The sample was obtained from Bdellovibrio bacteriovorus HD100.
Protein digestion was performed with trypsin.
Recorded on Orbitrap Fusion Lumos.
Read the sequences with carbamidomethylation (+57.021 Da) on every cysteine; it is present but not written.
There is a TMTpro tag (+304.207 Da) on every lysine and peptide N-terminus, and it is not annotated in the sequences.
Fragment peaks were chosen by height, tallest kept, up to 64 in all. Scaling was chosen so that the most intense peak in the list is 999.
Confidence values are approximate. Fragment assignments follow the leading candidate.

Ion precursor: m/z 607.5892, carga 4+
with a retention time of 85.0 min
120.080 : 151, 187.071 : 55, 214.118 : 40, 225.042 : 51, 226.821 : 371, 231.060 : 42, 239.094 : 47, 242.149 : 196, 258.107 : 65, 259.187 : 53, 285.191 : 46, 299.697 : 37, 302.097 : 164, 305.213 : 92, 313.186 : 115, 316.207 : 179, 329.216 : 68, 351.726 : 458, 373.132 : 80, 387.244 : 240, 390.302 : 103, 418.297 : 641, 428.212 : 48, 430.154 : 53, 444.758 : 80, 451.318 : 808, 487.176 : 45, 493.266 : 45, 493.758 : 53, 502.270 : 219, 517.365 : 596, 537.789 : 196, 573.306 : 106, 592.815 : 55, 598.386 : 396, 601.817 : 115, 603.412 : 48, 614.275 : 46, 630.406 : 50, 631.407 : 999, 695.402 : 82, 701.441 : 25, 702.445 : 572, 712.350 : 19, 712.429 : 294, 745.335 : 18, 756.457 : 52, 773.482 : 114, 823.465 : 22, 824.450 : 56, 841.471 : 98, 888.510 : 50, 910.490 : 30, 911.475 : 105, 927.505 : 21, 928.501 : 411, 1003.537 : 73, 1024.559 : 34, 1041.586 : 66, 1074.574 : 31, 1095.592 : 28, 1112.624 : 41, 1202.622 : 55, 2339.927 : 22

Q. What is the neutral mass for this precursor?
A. First m/z − 1.00728, then × 4: 2426.328 Da.

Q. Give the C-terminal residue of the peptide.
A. Lysine (K).

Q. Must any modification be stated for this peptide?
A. No reportable modification.

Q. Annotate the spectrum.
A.
m/z 451.318: y1 +K
m/z 598.386: y2 +F
m/z 299.697: y2++
m/z 712.429: y3 +N
m/z 841.471: y4 +E
m/z 928.501: y5 +S
m/z 1041.586: y6 +I
m/z 1112.624: y7 +A
m/z 418.297: b1 +I
m/z 517.365: b2 +V
m/z 631.407: b3 +N
m/z 702.445: b4 +A
m/z 773.482: b5 +A
m/z 888.510: b6 +D
m/z 1003.537: b7 +D
m/z 1074.574: b8 +A
m/z 1202.622: b10 +AG
m/z 695.402: y3-NH3
m/z 823.465: y4-H2O
m/z 824.450: y4-NH3
m/z 910.490: y5-H2O
m/z 911.475: y5-NH3
m/z 1024.559: y6-NH3
m/z 1095.592: y7-NH3
m/z 756.457: b5-NH3
m/z 390.302: a1
m/z 603.412: a3
m/z 187.071: AD internal
m/z 214.118: VN internal
m/z 231.060: DD internal
m/z 242.149: AGL internal
m/z 258.107: AAD internal
m/z 302.097: ADD internal
m/z 313.186: AAGL internal
m/z 373.132: AADD internal
m/z 120.080: immonium F
m/z 305.213: tag ion

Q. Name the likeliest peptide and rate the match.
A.
1) IVNAADDAAGLAISENFK - 99%

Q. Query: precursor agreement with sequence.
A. Expected m/z 607.5898; deviation -1.0 ppm.

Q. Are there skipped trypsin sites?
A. Zero.

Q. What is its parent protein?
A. Flagellin (AZI86_09405, A0A150WRX7), residues 38 to 55; it is shared, with other genes numbering 4.

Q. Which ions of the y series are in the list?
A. y1, y2, y3, y4, y5, y6 and y7.